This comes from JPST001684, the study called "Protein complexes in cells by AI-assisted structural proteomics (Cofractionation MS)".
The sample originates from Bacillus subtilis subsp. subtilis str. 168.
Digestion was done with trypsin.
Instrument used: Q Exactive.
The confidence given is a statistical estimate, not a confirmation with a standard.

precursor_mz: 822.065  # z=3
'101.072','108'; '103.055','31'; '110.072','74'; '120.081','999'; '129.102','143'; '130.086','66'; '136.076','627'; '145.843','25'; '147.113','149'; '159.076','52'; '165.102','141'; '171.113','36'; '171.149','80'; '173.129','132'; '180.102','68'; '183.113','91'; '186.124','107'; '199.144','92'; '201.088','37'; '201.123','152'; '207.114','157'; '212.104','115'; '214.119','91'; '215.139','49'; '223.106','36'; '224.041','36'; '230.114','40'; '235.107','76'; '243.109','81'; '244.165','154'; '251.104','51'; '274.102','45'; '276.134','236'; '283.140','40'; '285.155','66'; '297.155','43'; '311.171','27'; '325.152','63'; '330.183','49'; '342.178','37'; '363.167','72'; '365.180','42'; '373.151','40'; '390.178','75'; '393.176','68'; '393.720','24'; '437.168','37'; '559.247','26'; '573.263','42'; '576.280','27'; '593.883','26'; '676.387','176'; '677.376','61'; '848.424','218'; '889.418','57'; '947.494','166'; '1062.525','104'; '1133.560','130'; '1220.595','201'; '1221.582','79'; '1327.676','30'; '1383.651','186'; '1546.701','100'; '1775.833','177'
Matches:
1. ISFQNVASAYYSADVGDMRLEK: 99%
Modified residues: none | Molecular formula: C108H166N28O36S | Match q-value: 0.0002 | Protein's organism: Bacillus subtilis | Order taken from the database: I1-S2, F3-V6, A7-A9, G16-D17, M18-E21
Identified fragments:
| m/z | ion |
|---|---|
| 120.081 | immonium F |
| 136.076 | immonium Y |
| 276.134 | int FQ |
| 848.424 | y7+ |
| 1220.595 | y11+ |
| 1383.651 | y12+ |
| 1775.833 | y16+ |
| 676.387 | y5+ |
| 947.494 | y8+ |
| 207.114 | int SF-CO |
| 201.123 | b2+ |
| 147.113 | y1+ |
| 129.102 | y1-H2O+ |
| 173.129 | a2+ |
| 1133.560 | y10+ |
| 212.104 | int ASA-H2O |
| 101.072 | immonium Q |
| 186.124 | int NV-CO |
| 1062.525 | y9+ |
| 1546.701 | y13+ |
| 214.119 | int NV |
| 183.113 | b2-H2O+ |
| 243.109 | int QN |
| 235.107 | int SF |
| 390.178 | int FQN |
| 363.167 | int SFQ |
| 393.176 | int ASAY |
| 130.086 | y1-NH3+ |
| 285.155 | int NVA |
| 159.076 | int AS |
| 251.104 | int YS |
| 330.183 | b3-H2O+ |
| 274.102 | int SAD |
| 573.263 | b5-NH3+ |
| 230.114 | int ASA |
| 342.178 | int QNV |
| 437.168 | int YSAD |
| 223.106 | int YS-CO |
| 171.113 | int VA |